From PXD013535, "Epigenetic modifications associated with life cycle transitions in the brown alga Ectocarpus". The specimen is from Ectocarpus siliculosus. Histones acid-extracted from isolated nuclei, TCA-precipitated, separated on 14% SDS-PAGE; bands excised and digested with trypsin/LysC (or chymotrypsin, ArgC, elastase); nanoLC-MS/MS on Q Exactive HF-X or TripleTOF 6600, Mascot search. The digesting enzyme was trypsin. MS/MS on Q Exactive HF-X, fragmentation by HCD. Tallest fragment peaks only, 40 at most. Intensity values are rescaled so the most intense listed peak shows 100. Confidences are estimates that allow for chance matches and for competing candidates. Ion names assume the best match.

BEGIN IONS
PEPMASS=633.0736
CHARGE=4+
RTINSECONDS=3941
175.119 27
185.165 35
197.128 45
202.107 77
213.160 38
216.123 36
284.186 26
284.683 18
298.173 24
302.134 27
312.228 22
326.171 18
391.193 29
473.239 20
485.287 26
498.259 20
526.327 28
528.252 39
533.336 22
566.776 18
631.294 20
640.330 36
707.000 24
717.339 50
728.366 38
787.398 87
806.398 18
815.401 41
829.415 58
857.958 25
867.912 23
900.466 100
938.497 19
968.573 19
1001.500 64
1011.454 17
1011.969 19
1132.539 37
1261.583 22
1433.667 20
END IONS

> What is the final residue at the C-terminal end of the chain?
Arginine (R)

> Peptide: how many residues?
23 residues in total.

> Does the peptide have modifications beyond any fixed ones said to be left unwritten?
No reportable modification.

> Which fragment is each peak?
175.119 -> y1+; 391.193 -> y3+; 528.252 -> y4+; 728.366 -> y6+; 829.415 -> y7+; 1001.500 -> y9+; 1132.539 -> y10+; 566.776 -> y10++; 1261.583 -> y11+; 631.294 -> y11++; 1433.667 -> y13+; 717.339 -> y13++; 640.330 -> b6+; 787.398 -> b7+; 197.128 -> internal PV; 298.173 -> internal PVT; 302.134 -> internal TAE; 326.171 -> internal PVE; 473.239 -> internal PVEF; 498.259 -> internal PVTAE

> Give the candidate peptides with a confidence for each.
ADKPVEFLPVTAEMTATSLHSER
Confidence in the match: 99%

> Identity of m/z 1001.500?
m/z 1001.500 = y9+; the last 9 residues (TATSLHSER), charge 1+.

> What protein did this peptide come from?
60S ribosomal protein L13 (Esi_0084_0036, D7G7K6), residues 159 to 181.

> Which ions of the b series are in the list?
b6 and b7.